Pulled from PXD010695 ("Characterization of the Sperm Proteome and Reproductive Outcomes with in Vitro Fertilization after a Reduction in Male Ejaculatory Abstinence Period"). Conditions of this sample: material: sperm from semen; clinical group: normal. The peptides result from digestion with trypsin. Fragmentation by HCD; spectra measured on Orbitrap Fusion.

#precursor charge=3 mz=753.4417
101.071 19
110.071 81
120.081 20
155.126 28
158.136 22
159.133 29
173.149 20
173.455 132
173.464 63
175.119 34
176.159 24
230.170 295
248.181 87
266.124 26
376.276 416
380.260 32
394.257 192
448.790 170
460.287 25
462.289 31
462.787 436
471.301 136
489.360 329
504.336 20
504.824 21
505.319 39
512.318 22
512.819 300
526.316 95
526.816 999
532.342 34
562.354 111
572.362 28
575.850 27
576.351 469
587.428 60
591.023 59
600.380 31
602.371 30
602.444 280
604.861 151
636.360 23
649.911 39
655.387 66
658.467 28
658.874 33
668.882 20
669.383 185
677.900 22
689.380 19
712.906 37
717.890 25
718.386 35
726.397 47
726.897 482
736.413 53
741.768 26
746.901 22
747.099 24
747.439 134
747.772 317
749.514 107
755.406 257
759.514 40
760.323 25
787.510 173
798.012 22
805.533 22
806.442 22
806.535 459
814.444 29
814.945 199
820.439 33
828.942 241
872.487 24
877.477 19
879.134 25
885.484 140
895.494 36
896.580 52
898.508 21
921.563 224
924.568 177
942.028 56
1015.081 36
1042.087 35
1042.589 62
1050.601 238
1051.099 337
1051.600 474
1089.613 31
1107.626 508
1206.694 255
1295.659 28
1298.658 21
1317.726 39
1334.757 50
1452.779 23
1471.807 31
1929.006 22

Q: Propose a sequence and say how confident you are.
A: [TMT6plex]-K[TMT6plex]AEHQVGEDGFLLK[TMT6plex]
Estimated probability: 0.99
Close rivals: none

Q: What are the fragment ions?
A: 101.071 [Q immonium], 110.071 [H immonium], 120.081 [F immonium], 230.170 [whole tag], 266.124 [int. HQ], 376.276 [y1], 394.257 [b3++], 462.787 [b4++], 489.360 [y2], 526.816 [b5++], 576.351 [b6++], 587.428 [b1], 602.444 [y3], 604.861 [b7++], 658.467 [b2], 658.874 [y10-H2O++], 669.383 [b8++], 717.890 [b9-H2O++], 718.386 [b9-NH3++], 726.897 [b9++], 736.413 [y11++], 746.901 [b10-NH3++], 747.439 [precursor-H2O+++], 747.772 [precursor-NH3+++], 749.514 [y4], 755.406 [b10++], 759.514 [a3], 787.510 [b3], 806.535 [y5], 828.942 [b11++], 885.484 [b12++], 921.563 [y6], 924.568 [b4], 942.028 [b13++], 1050.601 [y7], 1089.613 [y8-H2O], 1107.626 [y8], 1206.694 [y9], 1317.726 [y10-NH3], 1334.757 [y10], 1452.779 [b9], 1471.807 [y11]

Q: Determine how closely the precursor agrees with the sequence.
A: Using the theoretical m/z of 753.4419, one obtains an error of -0.3 ppm.

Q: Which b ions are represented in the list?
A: b1, b2, b3, b4, b5, b6, b7, b8, b9, b10, b11, b12 and b13.